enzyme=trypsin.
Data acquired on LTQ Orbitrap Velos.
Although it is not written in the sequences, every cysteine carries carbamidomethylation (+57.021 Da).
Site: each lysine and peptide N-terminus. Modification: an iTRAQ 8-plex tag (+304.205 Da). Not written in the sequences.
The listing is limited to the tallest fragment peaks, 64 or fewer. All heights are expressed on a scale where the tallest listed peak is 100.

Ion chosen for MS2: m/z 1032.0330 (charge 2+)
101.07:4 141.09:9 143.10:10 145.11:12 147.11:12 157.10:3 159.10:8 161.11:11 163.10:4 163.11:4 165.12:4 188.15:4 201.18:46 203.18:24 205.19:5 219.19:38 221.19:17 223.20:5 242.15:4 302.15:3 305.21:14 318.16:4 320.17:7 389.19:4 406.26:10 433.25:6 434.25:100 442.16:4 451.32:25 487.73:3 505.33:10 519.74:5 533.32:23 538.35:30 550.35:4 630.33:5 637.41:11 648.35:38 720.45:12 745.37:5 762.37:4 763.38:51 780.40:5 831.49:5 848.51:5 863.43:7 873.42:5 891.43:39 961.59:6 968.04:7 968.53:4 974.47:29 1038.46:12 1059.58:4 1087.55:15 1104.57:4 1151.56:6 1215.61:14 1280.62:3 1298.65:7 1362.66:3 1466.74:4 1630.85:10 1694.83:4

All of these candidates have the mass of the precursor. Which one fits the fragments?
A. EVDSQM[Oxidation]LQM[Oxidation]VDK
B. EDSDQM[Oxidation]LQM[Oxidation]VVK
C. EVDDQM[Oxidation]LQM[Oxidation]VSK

Best fit: C
Series b and y, matched ions: 5 for A, 2 for B and 10 for C.

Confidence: 99%
What each peak is:
434.25,b1
763.38,b4
891.43,b5
648.35,b3
538.35,y2
974.47,b6-CH4SO
451.32,y1
533.32,b2
1087.55,b7-CH4SO
1215.61,b8-CH4SO
305.21,tag ion
1038.46,b6
720.45,y4-CH4SO
637.41,y3
406.26,a1
505.33,a2
863.43,a5
961.59,y6-CH4SO
1151.56,b7
848.51,y5-CH4SO
745.37,b4-H2O
630.33,b3-H2O
873.42,b5-H2O
242.15,internal LQ
101.07,imm(Q)
1466.74,y10-CH4SO